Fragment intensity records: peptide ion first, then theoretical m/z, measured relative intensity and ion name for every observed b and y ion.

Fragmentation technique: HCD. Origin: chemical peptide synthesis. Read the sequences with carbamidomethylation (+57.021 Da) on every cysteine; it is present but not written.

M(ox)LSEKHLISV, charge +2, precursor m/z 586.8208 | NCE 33
* 118.086: 130 "y1"
* 205.118: 999 "y2"
* 261.127: 490 "b2"
* 318.202: 80 "y3"
* 348.159: 100 "b3"
* 371.681: 390 "b6++"
* 428.223: 949 "b7++"
* 456.761: 70 "y8++"
* 477.201: 60 "b4"
* 484.765: 350 "b8++"
* 513.303: 40 "y9++"
* 528.281: 340 "b9++"
* 568.345: 300 "y5"
* 605.296: 110 "b5"
* 696.440: 110 "y6"
* 742.355: 340 "b6"
* 825.483: 90 "y7"
* 855.439: 669 "b7"
* 912.515: 460 "y8"
* 968.523: 190 "b8"
* 1025.599: 70 "y9"
* 1055.555: 20 "b9"

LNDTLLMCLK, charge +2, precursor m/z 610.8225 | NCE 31
* 147.113: 350 "y1"
* 228.134: 579 "b2"
* 260.197: 240 "y2"
* 343.161: 250 "b3"
* 420.228: 519 "y3"
* 444.209: 160 "b4"
* 551.268: 759 "y4"
* 557.293: 80 "b5"
* 664.352: 999 "y5"
* 777.436: 609 "y6"
* 801.417: 20 "b7"
* 878.484: 410 "y7"
* 961.448: 20 "b8"
* 993.511: 679 "y8"
* 1107.554: 330 "y9"

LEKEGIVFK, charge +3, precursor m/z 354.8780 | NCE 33
* 147.113: 779 "y1"
* 197.128: 40 "y3++"
* 243.134: 40 "b2"
* 294.181: 999 "y2"
* 371.229: 60 "b3"
* 393.250: 400 "y3"
* 410.750: 70 "y7++"
* 500.271: 20 "b4"
* 506.334: 20 "y4"
* 557.293: 100 "b5"
* 563.355: 180 "y5"
* 670.377: 30 "b6"
* 692.398: 360 "y6"

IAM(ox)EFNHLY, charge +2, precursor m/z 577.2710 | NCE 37
* 182.081: 360 "y1"
* 185.128: 999 "b2"
* 295.165: 310 "y2"
* 332.164: 200 "b3"
* 347.171: 50 "y5++"
* 430.192: 40 "b7++"
* 432.224: 879 "y3"
* 461.206: 70 "b4"
* 485.210: 50 "y7++"
* 546.267: 330 "y4"
* 608.275: 40 "b5"
* 693.336: 240 "y5"
* 722.318: 60 "b6"
* 822.378: 290 "y6"
* 859.377: 170 "b7"
* 969.413: 120 "y7"
* 1040.451: 150 "y8"

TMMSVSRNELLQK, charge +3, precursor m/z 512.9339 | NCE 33
* 147.113: 160 "y1"
* 233.095: 240 "b2"
* 275.171: 110 "y2"
* 388.255: 60 "y3"
* 494.283: 40 "y8++"
* 501.340: 30 "y4"
* 543.817: 70 "y9++"
* 587.333: 390 "y10++"
* 652.853: 999 "y11++"
* 718.373: 130 "y12++"
* 900.526: 30 "y7"
* 987.558: 30 "y8"
* 1086.627: 10 "y9"
* 1173.659: 20 "y10"

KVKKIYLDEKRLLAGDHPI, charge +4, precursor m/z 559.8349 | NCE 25
* 229.155: 110 "y2"
* 416.907: 10 "y11+++"
* 560.335: 999 "y10++"
* 624.857: 10 "y11++"
* 670.062: 90 "b17+++"
* 670.390: 130 "y17+++"
* 682.370: 30 "y12++"
* 703.412: 30 "y18+++"
* 738.912: 20 "y13++"
* 936.059: 10 "b16++"

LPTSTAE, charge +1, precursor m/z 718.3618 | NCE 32
* 148.060: 70 "y1"
* 211.144: 659 "b2"
* 219.098: 290 "y2"
* 312.192: 649 "b3"
* 320.145: 130 "y3"
* 399.224: 320 "b4"
* 407.177: 140 "y4"
* 500.271: 220 "b5"
* 508.225: 60 "y5"
* 571.309: 240 "b6"
* 605.278: 999 "y6"